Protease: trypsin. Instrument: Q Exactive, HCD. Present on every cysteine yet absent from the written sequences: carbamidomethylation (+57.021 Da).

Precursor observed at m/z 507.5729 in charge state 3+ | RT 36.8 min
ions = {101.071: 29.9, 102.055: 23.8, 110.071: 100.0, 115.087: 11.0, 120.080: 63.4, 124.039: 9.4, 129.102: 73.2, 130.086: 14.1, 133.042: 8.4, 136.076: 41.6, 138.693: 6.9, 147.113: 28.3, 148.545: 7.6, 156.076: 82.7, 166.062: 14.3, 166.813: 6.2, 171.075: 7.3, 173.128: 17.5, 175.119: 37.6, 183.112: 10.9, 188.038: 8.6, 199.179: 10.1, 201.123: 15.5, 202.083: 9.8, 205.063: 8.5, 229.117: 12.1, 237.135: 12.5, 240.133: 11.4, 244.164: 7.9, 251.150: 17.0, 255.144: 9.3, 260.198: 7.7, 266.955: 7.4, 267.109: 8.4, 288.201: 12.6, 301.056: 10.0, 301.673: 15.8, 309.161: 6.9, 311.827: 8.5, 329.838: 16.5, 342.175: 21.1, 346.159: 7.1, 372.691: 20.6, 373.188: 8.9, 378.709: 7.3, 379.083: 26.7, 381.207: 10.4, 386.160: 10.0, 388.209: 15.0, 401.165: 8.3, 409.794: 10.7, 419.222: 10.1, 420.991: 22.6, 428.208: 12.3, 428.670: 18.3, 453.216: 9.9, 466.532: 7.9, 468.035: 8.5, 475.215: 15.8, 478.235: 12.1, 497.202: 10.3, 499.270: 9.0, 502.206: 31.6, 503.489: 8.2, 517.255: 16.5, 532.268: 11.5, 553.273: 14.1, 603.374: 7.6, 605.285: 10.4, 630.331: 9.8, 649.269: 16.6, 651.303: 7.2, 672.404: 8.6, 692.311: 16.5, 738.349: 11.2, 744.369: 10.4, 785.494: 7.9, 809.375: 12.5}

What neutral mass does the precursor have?
Taking the proton mass 1.00728 off the m/z and then multiplying by 3 gives 1519.697 Da.

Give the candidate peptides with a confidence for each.
IHHELNQFCSVH [99%]

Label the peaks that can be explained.
101.071 is immonium Q | 102.055 is immonium E | 110.071 is immonium H | 120.080 is immonium F | 133.042 is immonium C(cam) | 156.076 is y1 | 237.135 is y2-H2O | 251.150 is b2 | 255.144 is y2 | 342.175 is y3 | 372.691 is b6²⁺ | 388.209 is b3 | 428.208 is b7-NH3²⁺ | 502.206 is y4 | 517.255 is b4 | 630.331 is b5 | 649.269 is y5 | 744.369 is b6